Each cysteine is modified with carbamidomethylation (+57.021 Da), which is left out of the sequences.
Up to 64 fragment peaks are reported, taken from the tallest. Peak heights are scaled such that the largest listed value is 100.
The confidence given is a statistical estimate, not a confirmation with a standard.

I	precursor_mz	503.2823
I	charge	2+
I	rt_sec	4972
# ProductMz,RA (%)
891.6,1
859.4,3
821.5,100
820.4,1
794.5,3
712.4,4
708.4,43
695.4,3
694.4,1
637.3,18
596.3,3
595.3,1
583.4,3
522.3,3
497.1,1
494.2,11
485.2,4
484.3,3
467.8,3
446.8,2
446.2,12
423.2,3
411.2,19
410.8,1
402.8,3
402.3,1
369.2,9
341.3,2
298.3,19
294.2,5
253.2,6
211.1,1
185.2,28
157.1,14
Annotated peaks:
mz,ion
294.2,y2
423.2,y3
522.3,y4
637.3,y5
708.4,y6
821.5,y7
411.2,y7 2+
467.8,y8 2+
185.2,b2
298.3,b3
369.2,b4
484.3,b5
583.4,b6
712.4,b7
859.4,b8
694.4,b7-H2O
695.4,b7-NH3
157.1,a2
494.2,p-H2O 2+
Matches:
1) ALLADVEFK 99%
Formula: C47H76N10O14
Calculated monoisotopic mass: 1004.5542 Da
Mass error: -4.2 ppm
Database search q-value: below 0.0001
From protein: Cytosol aminopeptidase domain-containing protein (AB1Y20_015781, A0AB34K1E9)
Position in protein: 687-695

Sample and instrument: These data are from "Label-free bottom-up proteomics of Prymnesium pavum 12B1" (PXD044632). Derived from Prymnesium parvum. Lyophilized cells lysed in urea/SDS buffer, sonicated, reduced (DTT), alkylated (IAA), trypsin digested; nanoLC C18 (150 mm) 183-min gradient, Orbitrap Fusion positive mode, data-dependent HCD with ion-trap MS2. Recorded for this sample: strain: 12B1; material: lyophilized cell pellet; extract: tryptic peptides (urea/SDS lysate). Proteolysis: trypsin. Setup: Orbitrap Fusion, CID. Expect fragment mass errors of up to 0.5 m/z.